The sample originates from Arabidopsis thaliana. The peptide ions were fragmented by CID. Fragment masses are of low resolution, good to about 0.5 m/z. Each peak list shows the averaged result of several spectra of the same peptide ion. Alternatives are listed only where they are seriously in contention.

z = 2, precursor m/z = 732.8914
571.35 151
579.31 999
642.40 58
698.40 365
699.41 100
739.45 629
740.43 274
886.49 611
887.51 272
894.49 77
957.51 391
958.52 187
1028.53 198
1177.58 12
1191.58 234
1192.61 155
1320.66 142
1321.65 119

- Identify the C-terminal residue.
  Arginine, R.

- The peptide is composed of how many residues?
  The peptide has 11 residues.

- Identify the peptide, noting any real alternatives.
  [iTRAQ4plex]-EYAAFPAPWLR
Confidence: 99%

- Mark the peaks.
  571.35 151 y4
579.31 999 b4
642.40 58 y5
698.40 365 a5
699.41 100 unknown
739.45 629 y6
740.43 274 y6 iso1
886.49 611 y7
887.51 272 y7 iso1
894.49 77 b7
957.51 391 y8
958.52 187 y8 iso1
1028.53 198 y9
1177.58 12 b9
1191.58 234 y10
1192.61 155 y10 iso1
1320.66 142 unknown
1321.65 119 unknown

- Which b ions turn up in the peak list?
  b4, b7 and b9.

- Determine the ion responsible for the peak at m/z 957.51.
  The signal at m/z 957.51 corresponds to y8, namely the last 8 residues (AFPAPWLR), charge 1+.